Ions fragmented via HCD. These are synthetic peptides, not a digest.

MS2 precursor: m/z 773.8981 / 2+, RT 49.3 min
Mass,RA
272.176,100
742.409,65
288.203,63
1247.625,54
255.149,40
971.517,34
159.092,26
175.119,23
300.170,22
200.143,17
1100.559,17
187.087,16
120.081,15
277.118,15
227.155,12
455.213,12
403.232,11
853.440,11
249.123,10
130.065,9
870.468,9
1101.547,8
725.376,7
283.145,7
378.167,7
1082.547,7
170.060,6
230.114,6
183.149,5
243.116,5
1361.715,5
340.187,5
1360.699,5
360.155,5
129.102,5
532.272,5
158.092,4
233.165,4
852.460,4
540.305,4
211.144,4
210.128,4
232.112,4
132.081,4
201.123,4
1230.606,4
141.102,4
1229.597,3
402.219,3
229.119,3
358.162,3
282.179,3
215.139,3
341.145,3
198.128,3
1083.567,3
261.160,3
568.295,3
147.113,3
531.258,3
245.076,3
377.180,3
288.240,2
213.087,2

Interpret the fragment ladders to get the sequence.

A precursor at m/z 773.8981 with charge 2+ means a neutral mass of 1545.782 Da.

Stepping through the y ions from the C-terminus, beginning from water plus a proton (19.018):
y1 175.119: +156.101 = R
y2 288.203: +113.084 = L/I
y3 403.232: +115.029 = D
y4 532.272: +129.040 = E
y6 742.409: +210.137 = a gap that may be L/I + P (this step gives no order)
y7 870.468: +128.059 = Q
y8 971.517: +101.049 = T
y9 1100.559: +129.042 = E
y10 1247.625: +147.066 = F
y11 1360.699: +113.074 = L/I
Taking the last y ion from MH+ leaves 186.09 = W

What the steps support is WLFETQ<gap 210.137>EDLR; they leave the rest open. I and L are not distinguished.

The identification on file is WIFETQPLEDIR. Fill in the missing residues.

PL accounts for the 210.137 gap (calc. 210.137).
Calculated mass 1545.783 Da; observed 1545.782 Da.

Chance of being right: 99%
Interpreted peaks: 175.12 = y1; 288.20 = y2; 403.23 = y3; 532.27 = y4; 742.41 = y6; 870.47 = y7; 971.52 = y8; 1100.56 = y9; 1247.63 = y10; 1360.70 = y11; 300.17 = b2; 158.09 = y1-NH3; 725.38 = y6-NH3; 852.46 = y7-H2O; 853.44 = y7-NH3; 1082.55 = y9-H2O; 1230.61 = y10-NH3; 272.18 = a2; 183.15 = internal PL-CO; 201.12 = internal DI-CO; 211.14 = internal PL; 229.12 = internal DI; 230.11 = internal TQ; 233.17 = internal IF-CO; 245.08 = internal ED; 249.12 = internal FE-CO; 261.16 = internal IF; 277.12 = internal FE; 340.19 = internal PLE; 358.16 = internal LED; 360.16 = internal FET-H2O; 378.17 = internal FET; 455.21 = internal PLED; 568.30 = internal PLEDI; 120.08 = F immonium; 159.09 = W immonium